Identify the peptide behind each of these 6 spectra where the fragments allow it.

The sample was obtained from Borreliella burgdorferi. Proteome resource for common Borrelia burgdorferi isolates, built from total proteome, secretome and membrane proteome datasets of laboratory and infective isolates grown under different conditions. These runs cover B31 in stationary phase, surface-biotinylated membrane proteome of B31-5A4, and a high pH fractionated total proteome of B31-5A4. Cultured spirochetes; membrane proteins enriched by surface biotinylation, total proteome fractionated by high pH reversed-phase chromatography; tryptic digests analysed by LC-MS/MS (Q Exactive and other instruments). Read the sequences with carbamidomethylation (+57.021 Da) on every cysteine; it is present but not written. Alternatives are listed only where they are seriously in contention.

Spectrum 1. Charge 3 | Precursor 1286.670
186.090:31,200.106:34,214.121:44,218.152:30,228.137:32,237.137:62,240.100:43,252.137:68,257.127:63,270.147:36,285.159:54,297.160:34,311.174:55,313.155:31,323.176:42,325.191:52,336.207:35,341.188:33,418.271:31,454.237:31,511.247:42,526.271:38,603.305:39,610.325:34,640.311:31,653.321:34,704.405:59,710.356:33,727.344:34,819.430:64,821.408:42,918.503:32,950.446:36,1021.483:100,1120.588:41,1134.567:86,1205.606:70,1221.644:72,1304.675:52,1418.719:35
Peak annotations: none
Leading candidate: no reliable match

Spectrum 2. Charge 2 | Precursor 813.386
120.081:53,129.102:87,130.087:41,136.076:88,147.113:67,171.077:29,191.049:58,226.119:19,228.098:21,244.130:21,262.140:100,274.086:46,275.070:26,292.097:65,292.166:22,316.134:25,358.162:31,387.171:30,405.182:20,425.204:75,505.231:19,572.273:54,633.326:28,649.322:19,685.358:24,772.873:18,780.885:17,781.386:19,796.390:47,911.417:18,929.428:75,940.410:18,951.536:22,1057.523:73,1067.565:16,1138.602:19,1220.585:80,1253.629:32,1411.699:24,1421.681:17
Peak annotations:
147.113 y1
262.140 y2
425.204 y3
572.273 y4
685.358 y5
929.428 y7
1057.523 y8
1220.585 y9
129.102 y1-H2O
130.087 y1-NH3
244.130 y2-H2O
796.390 y6-H2O
911.417 y7-H2O
292.166 internal-YK
358.162 internal-DEL
505.231 internal-DELF
120.081 imm F
136.076 imm Y
Leading candidate: (ac)-M(ox)TLYKDELFYDK at M+2, 99%

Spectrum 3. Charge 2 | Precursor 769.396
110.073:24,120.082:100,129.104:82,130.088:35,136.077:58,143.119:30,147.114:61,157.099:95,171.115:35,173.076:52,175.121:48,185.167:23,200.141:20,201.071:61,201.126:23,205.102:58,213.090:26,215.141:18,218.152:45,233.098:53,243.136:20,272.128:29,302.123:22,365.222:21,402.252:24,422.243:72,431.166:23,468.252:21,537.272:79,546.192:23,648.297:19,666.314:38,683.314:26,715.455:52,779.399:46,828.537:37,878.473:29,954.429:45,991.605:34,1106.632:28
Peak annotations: none
Leading candidate: no reliable match

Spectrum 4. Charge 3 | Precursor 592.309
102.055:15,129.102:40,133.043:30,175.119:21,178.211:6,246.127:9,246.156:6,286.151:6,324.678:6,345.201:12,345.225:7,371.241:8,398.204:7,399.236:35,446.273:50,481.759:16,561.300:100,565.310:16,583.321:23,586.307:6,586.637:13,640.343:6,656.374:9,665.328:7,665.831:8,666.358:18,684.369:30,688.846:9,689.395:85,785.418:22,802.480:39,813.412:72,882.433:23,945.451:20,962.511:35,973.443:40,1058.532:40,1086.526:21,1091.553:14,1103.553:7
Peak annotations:
175.119 y1
246.156 y2
345.225 y3
446.273 y4
561.300 y5
689.395 y6
345.201 y6²⁺
802.480 y7
962.511 y8
481.759 y8²⁺
1091.553 y9
688.846 y12²⁺
286.151 b2
399.236 b3
583.321 b5
684.369 b6
813.412 b7
973.443 b8
1086.526 b9
665.328 b11²⁺
565.310 b5-H2O
666.358 b6-H2O
398.204 b7-H2O²⁺
371.241 a3
656.374 a6
785.418 a7
945.451 a8
1058.532 a9
586.307 p-H2O³⁺
586.637 p-NH3³⁺
102.055 imm E
133.043 imm C(cam)
665.831 b11²⁺ isotope
Leading candidate: RELPSTECLKDTVAR, 99%

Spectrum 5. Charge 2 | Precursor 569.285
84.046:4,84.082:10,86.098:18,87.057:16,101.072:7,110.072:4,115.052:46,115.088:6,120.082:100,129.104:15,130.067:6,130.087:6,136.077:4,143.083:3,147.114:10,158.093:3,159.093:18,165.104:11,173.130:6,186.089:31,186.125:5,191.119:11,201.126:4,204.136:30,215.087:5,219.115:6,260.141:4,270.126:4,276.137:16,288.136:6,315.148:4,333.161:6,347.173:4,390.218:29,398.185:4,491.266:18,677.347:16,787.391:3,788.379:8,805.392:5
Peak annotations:
147.114 y1
204.136 y2
390.218 y3
491.266 y4
677.347 y5
129.104 y1-H2O
130.087 y1-NH3
186.125 y2-H2O
787.391 y6-H2O
788.379 y6-NH3
191.119 internal-AF-CO
219.115 internal-AF
260.141 internal-WT-CO
270.126 internal-WT-H2O
276.137 internal-FQ
288.136 internal-WT
315.148 internal-QW
347.173 internal-AFQ
84.046 imm Q-NH3
84.082 imm K-NH3
101.072 imm Q
120.082 imm F
159.093 imm W
Leading candidate: (ac)-AAFQWTWGK at M+1, 99%

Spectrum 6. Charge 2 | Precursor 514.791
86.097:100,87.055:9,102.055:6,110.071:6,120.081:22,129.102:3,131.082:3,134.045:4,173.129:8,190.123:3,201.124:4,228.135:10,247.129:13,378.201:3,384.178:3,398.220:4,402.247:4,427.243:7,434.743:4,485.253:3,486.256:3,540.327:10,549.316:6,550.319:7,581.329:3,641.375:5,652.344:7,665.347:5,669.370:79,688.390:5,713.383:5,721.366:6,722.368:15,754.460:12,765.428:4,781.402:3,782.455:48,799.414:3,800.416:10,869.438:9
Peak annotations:
134.045 y1
247.129 y2
669.370 b5
782.455 b6
652.344 b5-NH3
765.428 b6-NH3
641.375 a5
754.460 a6
228.135 internal-NL
86.097 imm L/I
87.055 imm N
Leading candidate: (ac)-RN(deam)IKNLID, 70% / (ac)-RNIKN(deam)LID, 30%